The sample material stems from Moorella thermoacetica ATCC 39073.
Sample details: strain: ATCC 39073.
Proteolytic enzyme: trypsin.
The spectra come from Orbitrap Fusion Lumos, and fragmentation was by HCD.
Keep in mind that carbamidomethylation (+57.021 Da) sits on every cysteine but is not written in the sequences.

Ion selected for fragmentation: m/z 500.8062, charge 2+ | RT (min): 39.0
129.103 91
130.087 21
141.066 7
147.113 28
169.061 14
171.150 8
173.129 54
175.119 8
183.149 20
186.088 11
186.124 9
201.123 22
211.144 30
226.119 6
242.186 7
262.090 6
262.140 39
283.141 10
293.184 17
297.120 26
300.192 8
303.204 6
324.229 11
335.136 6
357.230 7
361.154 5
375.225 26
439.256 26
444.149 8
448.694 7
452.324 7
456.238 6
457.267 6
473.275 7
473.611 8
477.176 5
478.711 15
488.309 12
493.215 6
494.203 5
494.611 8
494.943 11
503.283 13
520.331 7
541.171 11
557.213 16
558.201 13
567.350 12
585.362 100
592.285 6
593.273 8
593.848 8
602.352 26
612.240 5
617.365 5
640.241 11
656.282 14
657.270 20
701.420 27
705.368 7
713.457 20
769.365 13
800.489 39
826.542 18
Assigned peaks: y1-H2O (129.10); a2 (173.13); y8 (800.49); y1 (147.11); y7 (701.42); y6 (602.35); b2 (201.12); y1-NH3 (130.09); y5 (503.28); b3 (300.19); y3 (303.20)
Likeliest peptide: SIVVVAEGVK (near certain, 99%)
Elemental formula: C45H81N11O14; Monoisotopic mass: 999.5964 Da; Error: +1.4 ppm; Share of listed intensity explained: 32%; Bond coverage: 6 of 9; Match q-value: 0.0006; Termini: one end was not made by the enzyme; Order not shown by the fragments: S1-I2, A6-E7, G8-V9